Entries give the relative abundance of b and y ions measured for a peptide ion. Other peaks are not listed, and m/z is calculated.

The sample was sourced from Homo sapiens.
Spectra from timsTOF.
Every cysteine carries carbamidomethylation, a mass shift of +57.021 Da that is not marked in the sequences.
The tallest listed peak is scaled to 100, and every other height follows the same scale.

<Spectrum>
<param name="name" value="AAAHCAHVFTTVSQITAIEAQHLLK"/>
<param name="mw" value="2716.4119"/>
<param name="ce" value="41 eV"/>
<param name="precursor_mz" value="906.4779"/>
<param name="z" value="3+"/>
<mz_array>409.690 483.224 510.340 511.208 562.327 582.245 584.272 633.806 638.398 677.322 709.436 719.304 741.351 797.893 818.373 838.478 848.417 876.996 883.936 940.478 950.531 951.562 965.441 1022.599 1066.489 1068.594 1104.113 1104.547 1123.647 1184.128 1229.618 1236.731 1364.790</mz_array>
<intensity_array>37 100 39 18 44 74 64 53 32 43 33 52 48 59 16 32 41 67 29 29 53 28 30 57 36 19 30 42 17 53 55 16 55</intensity_array>
<label>"b8++" "b9++" "y4+" "b5+" "y10++" "b6+" "b11++" "b12++" "y5+" "b13++" "y6+" "b7+" "b14++" "b15++" "b8+" "y7+" "b16++" "y16++" "b17++" "b18++" "y17++" "y8+" "b9+" "y9+" "b10+" "y19++" "y20++" "b21++" "y10+" "y21++" "b23++" "y11+" "y12+"</label>
</Spectrum>

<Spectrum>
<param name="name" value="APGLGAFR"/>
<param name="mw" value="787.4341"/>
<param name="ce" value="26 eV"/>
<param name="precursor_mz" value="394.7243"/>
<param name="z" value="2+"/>
<mz_array>393.224 450.246 563.330 620.352 717.404</mz_array>
<intensity_array>13 13 10 100 19</intensity_array>
<label>"y3+" "y4+" "y5+" "y6+" "y7+"</label>
</Spectrum>

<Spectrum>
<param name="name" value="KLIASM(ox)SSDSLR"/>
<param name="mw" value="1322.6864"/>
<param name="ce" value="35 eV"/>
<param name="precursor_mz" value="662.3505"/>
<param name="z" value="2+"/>
<mz_array>355.270 375.235 426.307 490.262 513.340 577.294 664.326 747.407 811.361 898.393 949.466 969.431 1082.515 1195.599</mz_array>
<intensity_array>34 24 60 35 66 27 48 18 61 100 30 57 55 19</intensity_array>
<label>"b3+" "y3+" "b4+" "y4+" "b5+" "y5+" "y6+" "b7+" "y7+" "y8+" "b9+" "y9+" "y10+" "y11+"</label>
</Spectrum>

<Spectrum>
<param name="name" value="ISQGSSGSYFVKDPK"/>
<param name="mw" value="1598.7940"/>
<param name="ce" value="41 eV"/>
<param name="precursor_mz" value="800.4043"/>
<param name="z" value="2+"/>
<mz_array>244.166 329.182 359.193 386.203 487.287 586.356 733.424 867.384 896.488 983.520 1040.541 1127.573 1214.605 1271.627 1356.643 1399.685 1486.717</mz_array>
<intensity_array>66 70 100 70 62 80 38 60 62 67 43 54 22 48 40 60 49</intensity_array>
<label>"y2+" "b3+" "y3+" "b4+" "y4+" "y5+" "y6+" "b9+" "y7+" "y8+" "y9+" "y10+" "y11+" "y12+" "b13+" "y13+" "y14+"</label>
</Spectrum>

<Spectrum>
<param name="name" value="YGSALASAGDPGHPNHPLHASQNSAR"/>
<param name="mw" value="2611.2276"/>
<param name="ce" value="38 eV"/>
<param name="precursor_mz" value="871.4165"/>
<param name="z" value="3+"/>
<mz_array>379.161 447.231 492.245 492.254 563.282 650.314 662.322 714.858 721.352 733.359 860.425 870.418 871.916 893.400 917.938 946.449 981.968 1025.484 1061.002 1080.554 1117.544 1217.613 1225.089</mz_array>
<intensity_array>41 29 100 18 50 34 45 40 19 27 50 35 58 34 30 48 47 57 29 30 50 23 35</intensity_array>
<label>"b4+" "y4+" "b5+" "y9++" "b6+" "b7+" "y6+" "y13++" "b8+" "y7+" "y16++" "y8+" "b18++" "b10+" "y17++" "y18++" "y19++" "y20++" "y21++" "y10+" "y22++" "y11+" "y25++"</label>
</Spectrum>

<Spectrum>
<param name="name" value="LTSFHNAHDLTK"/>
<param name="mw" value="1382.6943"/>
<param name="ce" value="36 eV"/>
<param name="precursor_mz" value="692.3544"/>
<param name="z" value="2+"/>
<mz_array>361.245 476.271 586.298 613.330 684.367 700.341 798.410 908.437 935.469 1023.464 1082.538 1136.548 1169.570</mz_array>
<intensity_array>100 64 52 62 88 42 90 74 81 69 54 96 94</intensity_array>
<label>"y3+" "y4+" "b5+" "y5+" "y6+" "b6+" "y7+" "b8+" "y8+" "b9+" "y9+" "b10+" "y10+"</label>
</Spectrum>

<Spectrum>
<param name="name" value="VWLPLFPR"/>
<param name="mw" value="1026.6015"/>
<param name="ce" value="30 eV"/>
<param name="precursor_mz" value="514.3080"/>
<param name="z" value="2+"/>
<mz_array>272.172 286.155 399.239 419.240 532.324 629.377 742.461 928.540</mz_array>
<intensity_array>22 26 15 8 12 100 46 7</intensity_array>
<label>"y2+" "b2+" "b3+" "y3+" "y4+" "y5+" "y6+" "y7+"</label>
</Spectrum>

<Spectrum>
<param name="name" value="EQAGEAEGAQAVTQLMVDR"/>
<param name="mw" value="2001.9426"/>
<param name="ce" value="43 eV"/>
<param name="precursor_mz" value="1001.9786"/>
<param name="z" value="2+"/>
<mz_array>258.108 386.167 389.214 515.210 520.255 586.247 633.339 715.289 761.397 772.311 843.348 862.445 961.514 971.406 1032.551 1042.444 1141.512 1160.609 1231.646 1288.668 1417.710 1614.743</mz_array>
<intensity_array>51 53 27 33 34 33 21 54 51 84 100 31 66 43 25 71 36 18 49 39 17 42</intensity_array>
<label>"b2+" "b4+" "y3+" "b5+" "y4+" "b6+" "y5+" "b7+" "y6+" "b8+" "b9+" "y7+" "y8+" "b10+" "y9+" "b11+" "b12+" "y10+" "y11+" "y12+" "y13+" "b16+"</label>
</Spectrum>